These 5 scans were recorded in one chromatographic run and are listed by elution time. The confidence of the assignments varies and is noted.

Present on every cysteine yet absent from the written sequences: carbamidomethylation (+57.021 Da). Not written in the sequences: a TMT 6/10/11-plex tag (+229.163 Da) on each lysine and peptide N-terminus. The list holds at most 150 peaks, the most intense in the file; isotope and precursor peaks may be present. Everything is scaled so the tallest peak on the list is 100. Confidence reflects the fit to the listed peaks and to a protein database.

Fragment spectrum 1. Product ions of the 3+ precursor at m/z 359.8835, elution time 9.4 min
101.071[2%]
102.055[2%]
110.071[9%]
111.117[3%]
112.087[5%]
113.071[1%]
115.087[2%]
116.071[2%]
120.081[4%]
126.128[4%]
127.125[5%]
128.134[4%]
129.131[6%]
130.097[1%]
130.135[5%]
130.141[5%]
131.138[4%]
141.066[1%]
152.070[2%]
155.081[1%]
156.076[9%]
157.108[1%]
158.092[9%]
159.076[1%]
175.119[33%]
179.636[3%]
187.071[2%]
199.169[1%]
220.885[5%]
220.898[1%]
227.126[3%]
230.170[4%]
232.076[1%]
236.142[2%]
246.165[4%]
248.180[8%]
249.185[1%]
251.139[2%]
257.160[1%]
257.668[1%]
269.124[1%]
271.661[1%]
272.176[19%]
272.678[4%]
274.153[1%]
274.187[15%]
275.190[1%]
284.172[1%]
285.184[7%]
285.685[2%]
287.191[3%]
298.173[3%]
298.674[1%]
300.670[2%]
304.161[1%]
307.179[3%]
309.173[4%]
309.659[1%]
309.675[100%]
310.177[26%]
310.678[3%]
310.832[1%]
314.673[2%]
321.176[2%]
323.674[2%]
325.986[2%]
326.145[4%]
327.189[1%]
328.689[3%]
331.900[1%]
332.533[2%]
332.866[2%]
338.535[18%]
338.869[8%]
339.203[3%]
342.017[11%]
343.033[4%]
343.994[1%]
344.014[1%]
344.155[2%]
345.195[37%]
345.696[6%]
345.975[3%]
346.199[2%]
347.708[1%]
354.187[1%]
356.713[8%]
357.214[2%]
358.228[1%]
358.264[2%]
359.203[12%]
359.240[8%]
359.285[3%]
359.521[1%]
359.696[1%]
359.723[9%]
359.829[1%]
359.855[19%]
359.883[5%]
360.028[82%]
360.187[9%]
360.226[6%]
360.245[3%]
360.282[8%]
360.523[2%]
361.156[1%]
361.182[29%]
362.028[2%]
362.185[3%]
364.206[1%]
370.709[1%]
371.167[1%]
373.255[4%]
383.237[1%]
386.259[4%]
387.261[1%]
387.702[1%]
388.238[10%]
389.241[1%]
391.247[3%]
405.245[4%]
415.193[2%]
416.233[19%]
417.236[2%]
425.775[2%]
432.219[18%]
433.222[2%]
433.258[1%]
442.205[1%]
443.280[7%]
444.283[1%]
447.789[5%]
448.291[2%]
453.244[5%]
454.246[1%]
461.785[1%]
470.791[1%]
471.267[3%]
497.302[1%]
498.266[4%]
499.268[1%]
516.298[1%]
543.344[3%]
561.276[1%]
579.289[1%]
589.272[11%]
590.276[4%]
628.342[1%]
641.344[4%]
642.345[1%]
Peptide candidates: not identified

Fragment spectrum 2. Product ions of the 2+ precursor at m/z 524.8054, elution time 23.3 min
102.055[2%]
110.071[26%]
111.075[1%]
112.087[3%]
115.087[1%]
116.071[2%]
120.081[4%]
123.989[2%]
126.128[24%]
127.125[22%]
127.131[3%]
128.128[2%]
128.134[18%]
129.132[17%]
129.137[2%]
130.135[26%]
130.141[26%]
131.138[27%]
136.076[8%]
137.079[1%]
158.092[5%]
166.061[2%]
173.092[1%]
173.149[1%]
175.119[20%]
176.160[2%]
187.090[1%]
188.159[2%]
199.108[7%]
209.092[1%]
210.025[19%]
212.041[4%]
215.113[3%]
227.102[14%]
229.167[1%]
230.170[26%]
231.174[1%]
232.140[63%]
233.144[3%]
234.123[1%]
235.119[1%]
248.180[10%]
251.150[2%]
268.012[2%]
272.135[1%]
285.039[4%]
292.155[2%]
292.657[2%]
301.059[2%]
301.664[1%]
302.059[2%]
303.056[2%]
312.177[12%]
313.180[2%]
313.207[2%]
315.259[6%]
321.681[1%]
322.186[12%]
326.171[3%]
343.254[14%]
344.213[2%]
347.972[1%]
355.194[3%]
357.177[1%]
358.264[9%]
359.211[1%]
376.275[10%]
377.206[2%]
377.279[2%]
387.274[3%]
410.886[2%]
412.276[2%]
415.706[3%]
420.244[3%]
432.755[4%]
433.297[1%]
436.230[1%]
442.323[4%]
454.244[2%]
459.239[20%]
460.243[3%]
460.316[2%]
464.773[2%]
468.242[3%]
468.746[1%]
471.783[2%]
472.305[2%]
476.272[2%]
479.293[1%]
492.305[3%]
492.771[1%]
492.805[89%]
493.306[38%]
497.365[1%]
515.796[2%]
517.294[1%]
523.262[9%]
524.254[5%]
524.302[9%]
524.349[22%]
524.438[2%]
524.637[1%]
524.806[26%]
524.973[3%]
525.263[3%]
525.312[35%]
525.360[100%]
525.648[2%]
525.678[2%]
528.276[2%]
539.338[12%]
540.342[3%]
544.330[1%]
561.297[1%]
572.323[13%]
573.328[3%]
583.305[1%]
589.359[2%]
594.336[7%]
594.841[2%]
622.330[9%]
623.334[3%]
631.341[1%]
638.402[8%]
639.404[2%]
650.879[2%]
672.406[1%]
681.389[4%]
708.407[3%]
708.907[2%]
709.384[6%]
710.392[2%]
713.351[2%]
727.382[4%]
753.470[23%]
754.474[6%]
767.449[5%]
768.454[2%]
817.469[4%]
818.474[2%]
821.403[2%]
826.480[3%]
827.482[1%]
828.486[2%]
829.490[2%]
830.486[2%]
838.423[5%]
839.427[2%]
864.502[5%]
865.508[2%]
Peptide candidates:
1. M(+15.99)VILDGR: 25%
2. M(+15.99)VLLDGR: 25%
Interpreted peaks, assuming the first:
112.09  Imm-R-NH3
126.13  reporter ion
127.13  reporter ion
127.13  reporter ion
128.13  reporter ion
128.13  reporter ion
129.13  reporter ion
129.14  reporter ion
130.14  reporter ion
130.14  reporter ion
131.14  reporter ion
158.09  y1-NH3
175.12  y1
215.11  y2-NH3
230.17  intact tag
231.17  intact tag iso1
232.14  y2
233.14  y2 iso1
377.21  b1
412.28  b2-CH4SO
476.27  b2
492.81  precursor-CH4SO²⁺
493.31  precursor-CH4SO²⁺ iso1
515.80  precursor-H2O²⁺
524.81  precursor²⁺
525.36  b3-CH4SO
589.36  b3
672.41  y6
753.47  b5-CH4SO
754.47  b5-CH4SO iso1
817.47  b5
818.47  b5 iso1

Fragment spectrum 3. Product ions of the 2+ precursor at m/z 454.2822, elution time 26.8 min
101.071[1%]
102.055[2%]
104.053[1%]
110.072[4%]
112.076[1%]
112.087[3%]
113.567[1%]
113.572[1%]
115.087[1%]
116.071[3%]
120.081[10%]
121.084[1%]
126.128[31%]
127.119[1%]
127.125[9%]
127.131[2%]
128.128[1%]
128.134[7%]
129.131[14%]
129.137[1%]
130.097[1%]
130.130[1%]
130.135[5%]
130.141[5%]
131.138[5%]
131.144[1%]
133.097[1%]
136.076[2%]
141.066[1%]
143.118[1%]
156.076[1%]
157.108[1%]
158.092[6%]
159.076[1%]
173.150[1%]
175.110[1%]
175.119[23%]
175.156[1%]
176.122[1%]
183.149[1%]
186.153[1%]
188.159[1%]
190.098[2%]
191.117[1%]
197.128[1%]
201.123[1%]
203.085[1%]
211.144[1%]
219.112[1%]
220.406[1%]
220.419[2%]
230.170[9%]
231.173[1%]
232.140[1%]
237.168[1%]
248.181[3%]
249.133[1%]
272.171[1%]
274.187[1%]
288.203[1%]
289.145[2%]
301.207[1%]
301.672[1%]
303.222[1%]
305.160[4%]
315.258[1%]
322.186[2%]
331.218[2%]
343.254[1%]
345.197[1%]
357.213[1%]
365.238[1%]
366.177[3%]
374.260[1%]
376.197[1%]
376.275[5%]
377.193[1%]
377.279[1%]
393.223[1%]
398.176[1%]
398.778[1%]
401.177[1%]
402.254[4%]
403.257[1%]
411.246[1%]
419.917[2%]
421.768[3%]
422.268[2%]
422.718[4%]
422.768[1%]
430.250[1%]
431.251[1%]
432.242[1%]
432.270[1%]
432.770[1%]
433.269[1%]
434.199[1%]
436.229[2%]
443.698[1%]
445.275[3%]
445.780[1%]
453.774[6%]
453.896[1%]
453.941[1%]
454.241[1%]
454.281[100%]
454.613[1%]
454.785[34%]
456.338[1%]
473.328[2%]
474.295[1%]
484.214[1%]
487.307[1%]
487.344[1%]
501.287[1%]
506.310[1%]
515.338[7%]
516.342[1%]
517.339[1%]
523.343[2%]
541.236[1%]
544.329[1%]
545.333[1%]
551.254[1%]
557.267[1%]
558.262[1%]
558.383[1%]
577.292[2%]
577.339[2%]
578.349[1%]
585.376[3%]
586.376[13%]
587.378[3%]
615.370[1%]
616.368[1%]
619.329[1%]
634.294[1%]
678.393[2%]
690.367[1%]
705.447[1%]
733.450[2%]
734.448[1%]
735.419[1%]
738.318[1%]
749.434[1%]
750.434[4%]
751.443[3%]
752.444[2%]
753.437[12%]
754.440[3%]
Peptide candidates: no reliable match

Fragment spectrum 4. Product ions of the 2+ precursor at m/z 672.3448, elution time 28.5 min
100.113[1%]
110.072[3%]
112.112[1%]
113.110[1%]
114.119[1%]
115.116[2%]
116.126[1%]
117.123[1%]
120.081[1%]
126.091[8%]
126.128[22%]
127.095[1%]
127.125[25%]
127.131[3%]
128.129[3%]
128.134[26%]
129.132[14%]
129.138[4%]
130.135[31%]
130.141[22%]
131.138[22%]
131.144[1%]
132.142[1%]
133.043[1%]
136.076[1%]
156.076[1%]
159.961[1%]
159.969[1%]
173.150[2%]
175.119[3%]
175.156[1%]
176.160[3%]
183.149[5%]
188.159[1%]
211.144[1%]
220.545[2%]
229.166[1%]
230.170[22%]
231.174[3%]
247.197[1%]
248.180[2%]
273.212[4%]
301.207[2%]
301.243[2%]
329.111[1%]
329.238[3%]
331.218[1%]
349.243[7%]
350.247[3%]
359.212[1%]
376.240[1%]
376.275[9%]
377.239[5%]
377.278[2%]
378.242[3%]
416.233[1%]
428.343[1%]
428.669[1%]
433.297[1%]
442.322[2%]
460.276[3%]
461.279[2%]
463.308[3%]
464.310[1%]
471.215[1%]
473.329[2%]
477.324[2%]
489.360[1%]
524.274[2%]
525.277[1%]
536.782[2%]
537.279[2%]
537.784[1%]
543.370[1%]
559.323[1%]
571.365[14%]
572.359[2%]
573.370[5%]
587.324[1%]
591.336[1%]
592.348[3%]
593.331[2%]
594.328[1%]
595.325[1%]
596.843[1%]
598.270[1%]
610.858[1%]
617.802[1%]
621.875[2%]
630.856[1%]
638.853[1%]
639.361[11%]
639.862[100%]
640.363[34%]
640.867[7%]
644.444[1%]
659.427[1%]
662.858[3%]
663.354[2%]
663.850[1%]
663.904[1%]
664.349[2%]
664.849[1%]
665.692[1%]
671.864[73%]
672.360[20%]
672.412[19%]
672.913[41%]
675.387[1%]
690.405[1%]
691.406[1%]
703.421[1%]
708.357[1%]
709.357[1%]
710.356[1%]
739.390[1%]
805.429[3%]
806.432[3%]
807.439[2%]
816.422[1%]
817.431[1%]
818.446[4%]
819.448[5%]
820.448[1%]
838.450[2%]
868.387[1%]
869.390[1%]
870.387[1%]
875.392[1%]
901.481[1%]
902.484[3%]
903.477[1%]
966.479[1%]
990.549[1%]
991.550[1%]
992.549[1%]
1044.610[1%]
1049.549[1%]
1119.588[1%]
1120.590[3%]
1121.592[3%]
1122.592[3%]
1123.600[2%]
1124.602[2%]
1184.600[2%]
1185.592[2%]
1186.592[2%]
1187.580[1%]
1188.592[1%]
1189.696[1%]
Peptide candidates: unknown

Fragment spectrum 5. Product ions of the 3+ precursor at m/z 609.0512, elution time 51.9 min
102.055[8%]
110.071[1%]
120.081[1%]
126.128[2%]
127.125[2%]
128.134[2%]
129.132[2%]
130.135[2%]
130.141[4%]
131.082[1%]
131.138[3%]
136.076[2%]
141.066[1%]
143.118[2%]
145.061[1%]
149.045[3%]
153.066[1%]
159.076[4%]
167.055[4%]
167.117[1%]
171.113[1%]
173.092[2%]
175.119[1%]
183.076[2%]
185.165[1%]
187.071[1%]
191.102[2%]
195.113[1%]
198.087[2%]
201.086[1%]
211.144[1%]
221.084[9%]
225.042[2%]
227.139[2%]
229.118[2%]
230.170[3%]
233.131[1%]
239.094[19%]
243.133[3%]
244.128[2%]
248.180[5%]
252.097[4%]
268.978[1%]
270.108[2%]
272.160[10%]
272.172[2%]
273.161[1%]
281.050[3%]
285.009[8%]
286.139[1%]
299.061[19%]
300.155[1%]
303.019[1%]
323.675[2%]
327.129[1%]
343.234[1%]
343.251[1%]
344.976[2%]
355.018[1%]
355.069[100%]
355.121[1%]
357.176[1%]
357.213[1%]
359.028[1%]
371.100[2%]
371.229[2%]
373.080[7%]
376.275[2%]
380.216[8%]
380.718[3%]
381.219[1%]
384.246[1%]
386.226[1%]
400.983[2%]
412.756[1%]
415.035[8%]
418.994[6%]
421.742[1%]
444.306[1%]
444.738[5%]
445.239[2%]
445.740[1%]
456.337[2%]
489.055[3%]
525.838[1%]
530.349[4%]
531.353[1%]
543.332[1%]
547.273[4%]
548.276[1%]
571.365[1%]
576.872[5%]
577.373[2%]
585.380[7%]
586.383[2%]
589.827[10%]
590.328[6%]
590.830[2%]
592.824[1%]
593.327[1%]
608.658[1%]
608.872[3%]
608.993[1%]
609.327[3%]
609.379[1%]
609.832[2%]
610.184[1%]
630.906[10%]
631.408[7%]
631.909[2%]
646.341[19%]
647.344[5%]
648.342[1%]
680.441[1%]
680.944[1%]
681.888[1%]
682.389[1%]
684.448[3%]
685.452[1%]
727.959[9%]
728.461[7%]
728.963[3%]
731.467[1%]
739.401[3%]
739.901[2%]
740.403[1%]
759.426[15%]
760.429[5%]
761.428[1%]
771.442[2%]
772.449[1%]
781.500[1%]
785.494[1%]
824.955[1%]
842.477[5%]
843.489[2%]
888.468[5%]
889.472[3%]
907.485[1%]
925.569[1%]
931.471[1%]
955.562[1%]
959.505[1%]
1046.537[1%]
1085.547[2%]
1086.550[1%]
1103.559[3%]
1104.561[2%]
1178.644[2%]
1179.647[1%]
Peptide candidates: no confident match

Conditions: This sample is of Oceanidesulfovibrio marinus origin. The digestion used trypsin. Instrument = Q Exactive Plus; fragmentation = HCD.